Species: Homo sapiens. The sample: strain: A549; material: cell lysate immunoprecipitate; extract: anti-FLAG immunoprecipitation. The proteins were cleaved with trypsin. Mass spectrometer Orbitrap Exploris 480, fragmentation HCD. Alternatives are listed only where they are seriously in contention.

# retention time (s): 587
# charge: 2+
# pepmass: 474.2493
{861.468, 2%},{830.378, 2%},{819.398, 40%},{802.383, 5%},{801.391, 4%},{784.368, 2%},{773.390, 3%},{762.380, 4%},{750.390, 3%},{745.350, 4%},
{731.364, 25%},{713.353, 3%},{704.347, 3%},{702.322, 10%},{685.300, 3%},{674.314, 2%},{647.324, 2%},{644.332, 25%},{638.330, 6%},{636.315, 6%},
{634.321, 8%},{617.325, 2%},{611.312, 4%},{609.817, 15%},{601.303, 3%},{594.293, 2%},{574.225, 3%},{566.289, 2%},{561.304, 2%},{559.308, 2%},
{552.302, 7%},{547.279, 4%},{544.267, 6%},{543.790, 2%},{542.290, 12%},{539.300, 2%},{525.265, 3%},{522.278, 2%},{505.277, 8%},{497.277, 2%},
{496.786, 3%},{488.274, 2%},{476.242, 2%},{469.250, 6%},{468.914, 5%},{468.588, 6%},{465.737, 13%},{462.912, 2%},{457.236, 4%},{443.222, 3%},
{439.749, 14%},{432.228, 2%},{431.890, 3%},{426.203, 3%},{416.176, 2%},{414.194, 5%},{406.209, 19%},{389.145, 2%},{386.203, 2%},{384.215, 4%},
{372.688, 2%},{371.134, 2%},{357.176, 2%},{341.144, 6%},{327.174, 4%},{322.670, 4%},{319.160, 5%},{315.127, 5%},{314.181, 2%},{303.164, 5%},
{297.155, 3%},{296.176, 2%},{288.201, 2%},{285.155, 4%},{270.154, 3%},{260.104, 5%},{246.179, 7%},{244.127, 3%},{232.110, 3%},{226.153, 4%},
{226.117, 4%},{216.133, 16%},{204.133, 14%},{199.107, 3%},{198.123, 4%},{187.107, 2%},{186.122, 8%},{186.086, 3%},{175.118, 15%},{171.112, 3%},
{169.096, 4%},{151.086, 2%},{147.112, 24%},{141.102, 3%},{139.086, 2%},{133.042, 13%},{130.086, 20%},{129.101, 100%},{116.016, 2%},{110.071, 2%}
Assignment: KGQEVC(cam)VK
Posterior probability: 99%
Modifications: carbamidomethylation on C6 | Bonds covered: 7 of 7 | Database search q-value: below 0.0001 | Order not shown by the fragments: none
Explained peaks:
* 129.10 = y1-H2O
* 819.40 = y7
* 147.11 = y1
* 130.09 = y1-NH3
* 406.21 = y3
* 133.04 = imm. C(cam)
* 465.74 = p-NH3++
* 542.29 = b5
* 702.32 = b6
* 505.28 = y4
* 186.12 = b2
* 634.32 = y5
* 246.18 = y2
* 315.13 = GQE internal
* 414.19 = GQEV internal
* 762.38 = y6
* 801.39 = b7
* 169.10 = b2-NH3
* 745.35 = y6-NH3
* 525.27 = b5-NH3
* 443.22 = b4
* 685.30 = b6-NH3
* 773.39 = a7
* 297.16 = b3-NH3
* 371.13 = EVC(cam)-H2O internal
* 784.37 = b7-NH3
* 389.15 = EVC(cam) internal
* 372.69 = y6-H2O++
* 314.18 = b3
* 357.18 = QEV internal